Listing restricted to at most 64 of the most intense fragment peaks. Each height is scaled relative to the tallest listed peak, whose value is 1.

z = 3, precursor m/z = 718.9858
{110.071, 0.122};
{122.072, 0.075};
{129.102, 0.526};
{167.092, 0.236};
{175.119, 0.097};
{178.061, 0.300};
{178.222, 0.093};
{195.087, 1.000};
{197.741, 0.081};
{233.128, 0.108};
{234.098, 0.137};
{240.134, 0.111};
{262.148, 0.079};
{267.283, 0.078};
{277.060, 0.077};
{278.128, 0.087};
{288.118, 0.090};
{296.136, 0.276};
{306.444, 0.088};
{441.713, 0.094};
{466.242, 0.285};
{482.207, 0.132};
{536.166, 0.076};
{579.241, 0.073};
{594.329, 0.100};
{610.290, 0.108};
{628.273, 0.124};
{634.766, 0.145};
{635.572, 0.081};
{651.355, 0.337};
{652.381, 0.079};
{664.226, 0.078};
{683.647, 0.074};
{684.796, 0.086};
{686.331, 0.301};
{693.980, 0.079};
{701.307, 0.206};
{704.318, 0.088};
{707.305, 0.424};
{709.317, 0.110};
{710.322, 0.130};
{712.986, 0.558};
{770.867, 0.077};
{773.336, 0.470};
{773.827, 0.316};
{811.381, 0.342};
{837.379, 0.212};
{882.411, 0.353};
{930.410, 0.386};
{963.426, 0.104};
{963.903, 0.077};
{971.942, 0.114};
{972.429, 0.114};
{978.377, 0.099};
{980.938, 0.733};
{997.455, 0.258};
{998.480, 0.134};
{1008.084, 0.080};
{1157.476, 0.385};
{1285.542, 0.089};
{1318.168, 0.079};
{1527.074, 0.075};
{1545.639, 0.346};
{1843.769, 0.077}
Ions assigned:
m/z 175.119: y1
m/z 262.148: y2
m/z 466.242: y4
m/z 594.329: y5
m/z 651.355: y6
m/z 811.381: y7
m/z 882.411: y8
m/z 441.713: y8++
m/z 997.455: y9
m/z 1157.476: y10
m/z 579.241: y10++
m/z 1285.542: y11
m/z 1545.639: y13
m/z 773.336: y13++
m/z 837.379: y14++
m/z 930.410: y16++
m/z 980.938: y17++
m/z 195.087: b2
m/z 296.136: b3
m/z 482.207: b5
m/z 610.290: b6
m/z 998.480: b9
m/z 634.766: y11-NH3++
m/z 971.942: y17-H2O++
m/z 972.429: y17-NH3++
m/z 278.128: b3-H2O
m/z 628.273: b11-H2O++
m/z 167.092: a2
m/z 712.986: prec-H2O+++
m/z 288.118: int TGE
m/z 110.071: imm. H
Ranked matches:
#1 GHTGEKPYQC[Carbamidomethyl]DAC[Carbamidomethyl]GKGFSR (prob. 0.99)
Modifications: carbamidomethylation on C10 and carbamidomethylation on C13
Calculated monoisotopic mass: 2153.9371 Da
Cleavages seen: 14 of 18
Measured neutral mass: 2153.936 Da

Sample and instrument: Fragmentation type: HCD. The peptides are synthetic standards.